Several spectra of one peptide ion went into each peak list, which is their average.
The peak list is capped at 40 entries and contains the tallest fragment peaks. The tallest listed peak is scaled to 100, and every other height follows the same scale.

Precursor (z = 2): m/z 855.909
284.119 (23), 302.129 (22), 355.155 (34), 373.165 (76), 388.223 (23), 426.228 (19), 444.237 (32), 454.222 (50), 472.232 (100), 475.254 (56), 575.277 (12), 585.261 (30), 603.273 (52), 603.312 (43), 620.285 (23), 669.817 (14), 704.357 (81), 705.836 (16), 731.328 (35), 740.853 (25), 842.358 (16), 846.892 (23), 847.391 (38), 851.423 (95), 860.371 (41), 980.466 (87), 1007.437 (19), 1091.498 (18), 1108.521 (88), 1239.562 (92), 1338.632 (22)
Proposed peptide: ETAAVMQEFTQSGGVR
Reliability: 99%
Molecular formula: C71H115N21O26S | Monoisotopic mass: 1709.8043 Da | Share of listed intensity explained: 89% | Backbone bonds with an ion: 11 of 15 | Residues whose order the peaks leave open: E1-T2, G13-R16
Annotated peaks: 388.223 = y4; 475.254 = y5; 603.312 = y6; 704.357 = y7; 851.423 = y8; 980.466 = y9; 1239.562 = y11; 620.285 = y11^2; 1338.632 = y12; 669.817 = y12^2; 740.853 = y14^2; 302.129 = b3; 373.165 = b4; 472.232 = b5; 603.273 = b6; 731.328 = b7; 860.371 = b8; 1007.437 = b9; 284.119 = b3-H2O; 355.155 = b4-H2O; 454.222 = b5-H2O; 585.261 = b6-H2O; 842.358 = b8-H2O; 444.237 = a5; 575.277 = a6; 846.892 = precursor-H2O^2; 847.391 = precursor-NH3^2

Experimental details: The biological source of the sample is Zea mays. Fragmented by CID.